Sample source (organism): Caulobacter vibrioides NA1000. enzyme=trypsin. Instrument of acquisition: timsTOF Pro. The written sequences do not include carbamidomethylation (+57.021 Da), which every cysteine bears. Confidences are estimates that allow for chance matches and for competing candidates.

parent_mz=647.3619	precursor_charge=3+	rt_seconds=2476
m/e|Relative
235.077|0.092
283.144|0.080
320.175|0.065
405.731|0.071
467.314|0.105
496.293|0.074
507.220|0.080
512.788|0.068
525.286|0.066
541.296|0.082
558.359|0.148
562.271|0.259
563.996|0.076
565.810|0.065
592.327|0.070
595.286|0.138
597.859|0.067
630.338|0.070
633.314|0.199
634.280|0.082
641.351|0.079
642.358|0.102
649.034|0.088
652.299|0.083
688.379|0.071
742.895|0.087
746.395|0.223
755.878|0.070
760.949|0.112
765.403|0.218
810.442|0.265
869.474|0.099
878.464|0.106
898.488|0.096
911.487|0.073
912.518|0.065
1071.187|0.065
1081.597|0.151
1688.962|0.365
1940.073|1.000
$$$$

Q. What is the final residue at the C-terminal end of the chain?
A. The residue is lysine (K).

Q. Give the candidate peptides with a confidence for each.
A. HNPAAAALLGLTHDQLLGK, confident, 99%

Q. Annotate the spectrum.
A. 405.731 (y7++) | 512.788 (y9++) | 541.296 (y10++) | 558.359 (y5) | 562.271 (b6) | 565.810 (b12++) | 633.314 (b7) | 641.351 (prec-H2O+++) | 746.395 (b8) | 755.878 (b15++) | 760.949 (y15++) | 810.442 (y7) | 898.488 (b10-H2O) | 911.487 (y8) | 1081.597 (y10) | 1688.962 (y17) | 1940.073 (prec)